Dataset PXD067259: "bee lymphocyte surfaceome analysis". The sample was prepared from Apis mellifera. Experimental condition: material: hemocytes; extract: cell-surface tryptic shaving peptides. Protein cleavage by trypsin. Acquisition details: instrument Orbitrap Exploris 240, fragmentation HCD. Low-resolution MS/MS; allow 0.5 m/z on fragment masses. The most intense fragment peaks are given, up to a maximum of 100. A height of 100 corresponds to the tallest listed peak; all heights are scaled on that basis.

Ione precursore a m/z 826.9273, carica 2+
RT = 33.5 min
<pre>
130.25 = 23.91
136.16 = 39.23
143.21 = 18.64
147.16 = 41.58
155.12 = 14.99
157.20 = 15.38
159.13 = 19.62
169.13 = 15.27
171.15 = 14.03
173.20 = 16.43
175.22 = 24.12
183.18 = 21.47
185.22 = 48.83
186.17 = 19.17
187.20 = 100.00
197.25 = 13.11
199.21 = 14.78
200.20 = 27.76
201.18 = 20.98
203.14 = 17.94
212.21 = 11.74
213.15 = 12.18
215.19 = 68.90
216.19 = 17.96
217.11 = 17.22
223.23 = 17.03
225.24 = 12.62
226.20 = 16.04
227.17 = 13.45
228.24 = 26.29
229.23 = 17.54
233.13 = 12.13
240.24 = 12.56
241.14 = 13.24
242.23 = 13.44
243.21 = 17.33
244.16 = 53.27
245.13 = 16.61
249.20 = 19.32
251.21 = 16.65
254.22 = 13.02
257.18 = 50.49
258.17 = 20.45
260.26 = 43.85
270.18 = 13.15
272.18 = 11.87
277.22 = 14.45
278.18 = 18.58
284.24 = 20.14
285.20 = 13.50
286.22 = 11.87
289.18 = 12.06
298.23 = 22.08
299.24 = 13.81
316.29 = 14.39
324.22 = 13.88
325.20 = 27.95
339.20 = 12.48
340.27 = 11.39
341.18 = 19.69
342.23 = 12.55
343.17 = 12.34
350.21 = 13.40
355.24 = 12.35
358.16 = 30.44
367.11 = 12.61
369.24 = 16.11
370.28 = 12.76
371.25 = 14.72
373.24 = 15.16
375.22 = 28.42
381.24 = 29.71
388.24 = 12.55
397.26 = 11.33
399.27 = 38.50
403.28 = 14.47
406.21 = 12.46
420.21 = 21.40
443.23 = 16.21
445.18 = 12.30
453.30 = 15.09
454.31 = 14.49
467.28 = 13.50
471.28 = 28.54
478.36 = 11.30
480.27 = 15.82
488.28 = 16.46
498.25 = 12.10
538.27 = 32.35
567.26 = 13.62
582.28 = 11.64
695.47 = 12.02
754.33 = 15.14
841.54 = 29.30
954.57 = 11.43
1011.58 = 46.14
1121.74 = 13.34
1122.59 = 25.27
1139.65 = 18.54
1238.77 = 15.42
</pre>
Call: NENIVHSEILDEIK
Estimated confidence: very likely, 90%
Also possible: -
Modifications: none; Elemental formula: C71H117N19O26; Monoisotopic mass: 1651.8417 Da; Precursor mass error: -1.0 ppm; Cleavages seen: 5 of 13; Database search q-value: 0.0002; Source protein: Uncharacterized protein LOC725681 isoform X1 (LOC725681, A0A7M7GSR0); Location: 914-927; Precursor neutral mass: 1651.840 Da
Peak annotations: 244.16 is b2, 260.26 is y2, 147.16 is y1, 358.16 is b3, 841.54 is y7-H2O, 471.28 is b4, 341.18 is b3-NH3, 243.21 is y2-NH3, 443.23 is a4, 226.20 is b2-H2O, 453.30 is b4-H2O, 371.25 is y3-H2O, 242.23 is y2-H2O